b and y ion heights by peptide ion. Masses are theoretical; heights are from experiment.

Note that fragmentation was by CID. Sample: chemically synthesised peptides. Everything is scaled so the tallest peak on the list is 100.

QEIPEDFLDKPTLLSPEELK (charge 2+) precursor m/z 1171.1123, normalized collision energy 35
{371.19, 4} <b3>
{389.24, 2} <y3>
{597.29, 2} <b5>
{615.33, 21} <y5>
{627.87, 3} <y11²⁺>
{685.38, 2} <y12²⁺>
{702.37, 32} <y6>
{712.31, 1} <b6>
{815.45, 56} <y7>
{859.38, 3} <b7>
{872.97, 13} <y15²⁺>
{912.47, 2} <b16²⁺>
{928.53, 7} <y8>
{937.49, 1} <y16²⁺>
{972.47, 3} <b8>
{977.00, 7} <b17²⁺>
{986.02, 100} <y17²⁺>
{1029.58, 3} <y9>
{1041.52, 3} <b18²⁺>
{1042.56, 31} <y18²⁺>
{1087.49, 9} <b9>
{1098.06, 8} <b19²⁺>
{1107.08, 5} <y19²⁺>
{1126.64, 71} <y10>
{1215.59, 3} <b10>
{1254.73, 62} <y11>
{1369.76, 15} <y12>
{1482.84, 9} <y13>
{1629.91, 16} <y14>
{1639.86, 4} <b14>
{1726.89, 3} <b15>
{1744.94, 4} <y15>
{1971.03, 6} <y17>

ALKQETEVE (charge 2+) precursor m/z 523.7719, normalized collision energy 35
{148.06, 6} <y1>
{185.13, 10} <b2>
{247.13, 52} <y2>
{313.22, 8} <b3>
{376.17, 8} <y3>
{400.71, 9} <b7²⁺>
{431.71, 3} <y7²⁺>
{441.28, 48} <b4>
{450.25, 98} <b8²⁺>
{477.22, 27} <y4>
{488.25, 11} <y8²⁺>
{570.32, 33} <b5>
{606.26, 7} <y5>
{671.37, 17} <b6>
{734.32, 20} <y6>
{800.41, 80} <b7>
{862.42, 47} <y7>
{899.48, 100} <b8>

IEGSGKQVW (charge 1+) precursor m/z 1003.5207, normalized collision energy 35
{387.19, 1} <b4>
{444.21, 2} <b5>
{560.32, 3} <y4>
{572.30, 20} <b6>
{617.34, 4} <y5>
{700.36, 27} <b7>
{704.37, 2} <y6>
{761.39, 24} <y7>
{799.43, 100} <b8>
{890.44, 3} <y8>

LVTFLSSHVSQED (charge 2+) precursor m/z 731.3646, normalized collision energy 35
{263.09, 4} <y2>
{314.21, 2} <b3>
{391.15, 4} <y3>
{443.25, 3} <b8²⁺>
{444.69, 2} <y8²⁺>
{461.28, 4} <b4>
{478.18, 5} <y4>
{492.78, 2} <b9²⁺>
{501.23, 2} <y9²⁺>
{536.30, 2} <b10²⁺>
{574.36, 5} <b5>
{577.25, 5} <y5>
{600.32, 13} <b11²⁺>
{625.29, 6} <y11²⁺>
{661.39, 6} <b6>
{664.85, 100} <b12²⁺>
{674.82, 9} <y12²⁺>
{714.31, 29} <y6>
{801.34, 5} <y7>
{885.48, 6} <b8>
{888.37, 10} <y8>
{984.55, 17} <b9>
{1001.45, 4} <y9>
{1071.58, 15} <b10>
{1148.52, 2} <y10>
{1199.64, 19} <b11>
{1249.57, 4} <y11>